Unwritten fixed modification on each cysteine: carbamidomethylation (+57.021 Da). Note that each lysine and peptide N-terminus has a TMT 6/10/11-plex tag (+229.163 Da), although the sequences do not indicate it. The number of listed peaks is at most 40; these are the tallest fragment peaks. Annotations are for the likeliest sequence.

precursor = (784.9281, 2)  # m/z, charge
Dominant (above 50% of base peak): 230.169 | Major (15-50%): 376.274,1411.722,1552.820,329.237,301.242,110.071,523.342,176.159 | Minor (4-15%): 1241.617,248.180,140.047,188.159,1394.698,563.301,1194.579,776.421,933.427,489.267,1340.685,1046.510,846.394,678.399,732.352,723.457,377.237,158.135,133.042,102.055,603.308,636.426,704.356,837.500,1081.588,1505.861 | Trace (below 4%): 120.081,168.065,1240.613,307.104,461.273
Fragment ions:
* 376.274 = y(1)
* 523.342 = y(2)
* 636.426 = y(3)
* 723.457 = y(4)
* 837.500 = y(5)
* 1240.613 = y(8)
* 329.237 = b(1)
* 489.267 = b(2)
* 603.308 = b(3)
* 732.352 = b(4)
* 846.394 = b(5)
* 933.427 = b(6)
* 1046.510 = b(7)
* 301.242 = a(1)
* 461.273 = a(2)
* 704.356 = a(4)
* 102.055 = E immonium
* 120.081 = F immonium
* 133.042 = C(cam) immonium
* 230.169 = whole tag
Leading candidate: VCNENSLFK, probability 99%
Modifications: only the fixed ones
Theoretical neutral mass: 1567.8434 Da
Protein match: Clathrin heavy chain (NEMVEDRAFT_v1g163153, A7RVC0)
Precursor neutral mass: 1567.842 Da
Residues whose order the peaks leave open: none

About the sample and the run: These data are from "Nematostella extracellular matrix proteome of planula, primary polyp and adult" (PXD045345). Biological source: Nematostella vectensis. Sample conditions: material: decellularized mesoglea (extracellular matrix). Peptides were produced with trypsin as the protease. The mass spectrometer used for acquisition was Q Exactive.